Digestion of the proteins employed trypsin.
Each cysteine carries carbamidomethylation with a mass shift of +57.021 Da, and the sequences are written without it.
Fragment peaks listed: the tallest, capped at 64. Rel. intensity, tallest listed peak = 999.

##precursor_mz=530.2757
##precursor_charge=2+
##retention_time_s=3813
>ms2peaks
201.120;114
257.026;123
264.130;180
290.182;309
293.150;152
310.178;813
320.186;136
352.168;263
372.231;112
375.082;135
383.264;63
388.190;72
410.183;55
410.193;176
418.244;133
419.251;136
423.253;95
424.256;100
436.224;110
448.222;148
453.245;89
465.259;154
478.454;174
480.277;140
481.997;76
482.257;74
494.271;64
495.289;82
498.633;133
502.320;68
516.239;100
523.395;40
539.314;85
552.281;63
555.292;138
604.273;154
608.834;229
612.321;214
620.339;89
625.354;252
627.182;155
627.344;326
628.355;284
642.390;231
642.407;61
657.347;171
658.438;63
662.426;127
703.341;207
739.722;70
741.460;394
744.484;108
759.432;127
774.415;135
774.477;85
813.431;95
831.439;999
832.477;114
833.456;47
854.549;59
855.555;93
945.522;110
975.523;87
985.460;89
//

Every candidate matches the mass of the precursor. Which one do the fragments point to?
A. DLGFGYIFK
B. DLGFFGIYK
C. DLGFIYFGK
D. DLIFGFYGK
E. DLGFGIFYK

B, namely DLGFFGIYK. Matched fragment ions of the b and y series: 3 for A, 6 for B, 3 for C, 1 for D and 4 for E.

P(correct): 0.99
Assigned peaks:
* 831.439 = y7
* 310.178 = y2
* 627.344 = y5
* 293.150 = y2-NH3
* 480.277 = y4
* 774.415 = y6
* 201.120 = a2
* 423.253 = y3